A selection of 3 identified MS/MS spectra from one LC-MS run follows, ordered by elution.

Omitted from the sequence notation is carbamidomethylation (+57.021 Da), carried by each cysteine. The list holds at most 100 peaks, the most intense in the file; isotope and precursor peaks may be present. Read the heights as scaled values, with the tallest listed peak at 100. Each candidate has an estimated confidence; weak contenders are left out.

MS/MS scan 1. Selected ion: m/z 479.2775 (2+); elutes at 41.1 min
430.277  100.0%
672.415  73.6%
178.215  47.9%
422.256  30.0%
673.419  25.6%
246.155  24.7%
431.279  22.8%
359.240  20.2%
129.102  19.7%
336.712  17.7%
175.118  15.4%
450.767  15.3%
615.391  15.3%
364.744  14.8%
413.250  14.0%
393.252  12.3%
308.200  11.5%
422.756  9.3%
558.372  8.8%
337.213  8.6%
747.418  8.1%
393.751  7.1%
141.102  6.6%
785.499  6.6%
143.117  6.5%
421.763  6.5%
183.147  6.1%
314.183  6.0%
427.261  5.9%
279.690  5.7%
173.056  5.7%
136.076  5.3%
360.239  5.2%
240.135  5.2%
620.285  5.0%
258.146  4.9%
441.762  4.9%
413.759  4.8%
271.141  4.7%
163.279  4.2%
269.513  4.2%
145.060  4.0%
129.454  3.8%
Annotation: a2 at 145.06, b2 at 173.06, y1 at 175.12, y2 at 246.16, a3 at 258.15, K[GG]A internal at 314.18, y5++ at 336.71, y5++ isotope at 337.21, y3 at 359.24, y6++ at 393.25, y6++ isotope at 393.75, y4-NH3 at 413.25, y7++ at 421.76, y4 at 430.28, y4 isotope at 431.28, y5 at 672.42, y5 isotope at 673.42, y6 at 785.50
Top candidate: DGLK[GG]AIAR
Assignment confidence: 0.99
Modified residues: a diglycine remnant of ubiquitin on K4; Molecular formula: C40H72N14O13; Calculated mass: 956.5403 Da; Intensity explained: 59%; Bonds covered: 7 of 7; Protein match: Tubulin-specific chaperone D (TBCD, Q9BTW9); Organism: Homo sapiens

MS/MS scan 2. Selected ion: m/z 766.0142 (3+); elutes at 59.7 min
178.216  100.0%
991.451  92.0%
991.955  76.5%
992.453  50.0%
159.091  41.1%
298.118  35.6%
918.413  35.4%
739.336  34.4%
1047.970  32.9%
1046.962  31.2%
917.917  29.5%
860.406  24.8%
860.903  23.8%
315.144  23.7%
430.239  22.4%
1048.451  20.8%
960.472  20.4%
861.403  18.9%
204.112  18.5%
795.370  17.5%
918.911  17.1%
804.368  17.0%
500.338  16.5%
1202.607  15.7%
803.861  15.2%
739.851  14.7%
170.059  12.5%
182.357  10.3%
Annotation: W immonium at 159.09, b2-NH3 at 298.12, b2 at 315.14, y4 at 430.24, y12++ at 739.34, y13++ at 803.86, y13++ isotope at 804.37, y14++ at 860.41, y14++ isotope at 860.90, y14++ 2nd isotope at 861.40, y15++ at 917.92, y15++ isotope at 918.41, y15++ 2nd isotope at 918.91, y9 at 960.47, y16++ at 991.45, y16++ isotope at 991.96, y16++ 2nd isotope at 992.45, y17-NH3++ at 1046.96, y10 at 1202.61
Top candidate: WQFDIECDK[GG]TAKDDSAPR
Assignment confidence: 0.90
Modified residues: a diglycine remnant of ubiquitin on K9; Molecular formula: C97H146N28O35S; Calculated mass: 2295.0226 Da; Intensity explained: 72%; Bonds covered: 8 of 17; Protein match: Mitotic spindle assembly checkpoint protein MAD2A (MAD2L1, Q13257); Organism: Homo sapiens

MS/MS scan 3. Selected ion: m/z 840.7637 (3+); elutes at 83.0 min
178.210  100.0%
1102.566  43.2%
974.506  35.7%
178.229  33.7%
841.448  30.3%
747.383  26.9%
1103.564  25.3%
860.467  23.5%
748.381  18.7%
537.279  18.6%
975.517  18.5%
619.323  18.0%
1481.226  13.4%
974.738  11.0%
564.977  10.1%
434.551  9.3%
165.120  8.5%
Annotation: b5 at 537.28, y5 at 619.32, y6 at 747.38, y6 isotope at 748.38, y7 at 860.47, y8 at 974.51, y8 isotope at 975.52, y9 at 1102.57, y9 isotope at 1103.56
Top candidate: AQSIHPAK[GG]DGWIQNLQALMER
Assignment confidence: 0.90
Modified residues: a diglycine remnant of ubiquitin on K8; Molecular formula: C109H174N34O33S; Calculated mass: 2519.2703 Da; Intensity explained: 51%; Bonds covered: 6 of 20; Protein match: Tuberin (TSC2, P49815); Organism: Homo sapiens

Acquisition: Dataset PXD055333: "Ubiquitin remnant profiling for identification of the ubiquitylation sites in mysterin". The biological source of the sample is Homo sapiens. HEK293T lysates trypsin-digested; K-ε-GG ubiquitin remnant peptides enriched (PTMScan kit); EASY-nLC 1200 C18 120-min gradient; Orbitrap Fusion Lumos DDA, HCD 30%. The sample: strain: HEK293T; material: cells; genotype: mysterin RING finger mutant (H4014N) overexpression; extract: K-ε-GG ubiquitin remnant peptide enrichment. Digestion protease: trypsin. Fragmentation: HCD; instrument: Orbitrap Fusion Lumos.